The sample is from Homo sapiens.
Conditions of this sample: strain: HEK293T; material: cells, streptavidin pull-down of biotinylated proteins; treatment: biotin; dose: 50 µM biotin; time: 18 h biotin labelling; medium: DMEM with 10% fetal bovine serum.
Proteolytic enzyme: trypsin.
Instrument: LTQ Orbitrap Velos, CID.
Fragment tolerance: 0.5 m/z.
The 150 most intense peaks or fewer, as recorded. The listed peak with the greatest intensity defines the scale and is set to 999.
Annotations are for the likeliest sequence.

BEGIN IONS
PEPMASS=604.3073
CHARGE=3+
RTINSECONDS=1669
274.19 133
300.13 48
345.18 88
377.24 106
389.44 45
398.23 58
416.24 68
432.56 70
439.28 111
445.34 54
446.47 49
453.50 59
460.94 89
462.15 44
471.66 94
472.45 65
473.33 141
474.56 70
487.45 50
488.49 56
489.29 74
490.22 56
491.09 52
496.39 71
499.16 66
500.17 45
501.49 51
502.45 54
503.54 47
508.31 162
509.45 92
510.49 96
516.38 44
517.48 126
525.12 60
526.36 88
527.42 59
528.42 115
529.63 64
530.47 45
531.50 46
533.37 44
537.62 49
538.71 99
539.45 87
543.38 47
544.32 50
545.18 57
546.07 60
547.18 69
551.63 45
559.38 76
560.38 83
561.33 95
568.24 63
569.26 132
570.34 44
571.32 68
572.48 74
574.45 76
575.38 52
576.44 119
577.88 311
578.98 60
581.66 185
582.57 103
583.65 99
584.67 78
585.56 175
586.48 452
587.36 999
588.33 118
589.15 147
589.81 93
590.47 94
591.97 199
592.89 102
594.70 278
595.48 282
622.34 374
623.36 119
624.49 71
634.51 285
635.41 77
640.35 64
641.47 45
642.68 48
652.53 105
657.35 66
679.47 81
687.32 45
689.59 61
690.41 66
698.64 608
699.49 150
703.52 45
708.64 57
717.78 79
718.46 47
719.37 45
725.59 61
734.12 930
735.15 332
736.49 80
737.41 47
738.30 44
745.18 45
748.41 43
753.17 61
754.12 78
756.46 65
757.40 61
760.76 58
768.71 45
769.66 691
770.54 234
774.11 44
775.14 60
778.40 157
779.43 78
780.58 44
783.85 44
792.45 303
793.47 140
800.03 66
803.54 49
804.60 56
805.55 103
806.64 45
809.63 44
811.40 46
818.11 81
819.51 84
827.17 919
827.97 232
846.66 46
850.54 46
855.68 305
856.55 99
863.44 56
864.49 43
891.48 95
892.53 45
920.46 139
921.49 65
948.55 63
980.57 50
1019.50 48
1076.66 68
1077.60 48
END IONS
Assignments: no assignments
Candidates, best first: unknown
Neutral mass: 1809.900 Da